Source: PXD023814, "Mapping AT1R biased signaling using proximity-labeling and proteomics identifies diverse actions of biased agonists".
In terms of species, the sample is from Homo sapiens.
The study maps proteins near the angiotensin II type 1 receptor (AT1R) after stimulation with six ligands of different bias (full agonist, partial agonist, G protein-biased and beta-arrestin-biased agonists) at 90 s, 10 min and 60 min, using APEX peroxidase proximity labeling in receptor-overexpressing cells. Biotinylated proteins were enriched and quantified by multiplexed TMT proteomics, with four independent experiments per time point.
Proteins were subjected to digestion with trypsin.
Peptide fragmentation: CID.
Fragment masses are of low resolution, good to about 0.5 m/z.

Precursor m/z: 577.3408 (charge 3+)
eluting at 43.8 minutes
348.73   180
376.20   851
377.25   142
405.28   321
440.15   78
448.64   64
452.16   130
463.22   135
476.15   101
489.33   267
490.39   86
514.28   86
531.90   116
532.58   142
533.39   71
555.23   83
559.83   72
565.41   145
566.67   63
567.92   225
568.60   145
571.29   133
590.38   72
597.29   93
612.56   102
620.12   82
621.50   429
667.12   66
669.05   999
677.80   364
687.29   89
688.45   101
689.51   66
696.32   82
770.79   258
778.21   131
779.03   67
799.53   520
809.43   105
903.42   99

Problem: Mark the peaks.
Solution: 376.20 [y1] | 489.33 [y2] | 590.38 [y3] | 597.29 [b4] | 696.32 [b5] | 809.43 [b6] | 405.28 [b6++] | 448.64 [b7++] | 621.50 [b10++] | 677.80 [b11++] | 687.29 [y4-H2O] | 688.45 [y4-NH3] | 669.05 [b11-H2O++] | 377.25 [y1 isotope] | 490.39 [y2 isotope]

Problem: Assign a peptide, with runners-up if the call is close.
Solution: [TMT6plex]-GVPNVISEDTLK[TMT6plex]
Conf.: 99%

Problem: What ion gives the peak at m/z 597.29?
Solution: Peak at m/z 597.29, assigned b4: the first 4 residues (GVPN), charge 1+.

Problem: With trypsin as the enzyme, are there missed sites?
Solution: No.

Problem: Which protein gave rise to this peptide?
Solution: FHF complex subunit HOOK interacting protein 2A (FHIP2A, Q5W0V3), residues 184 to 195.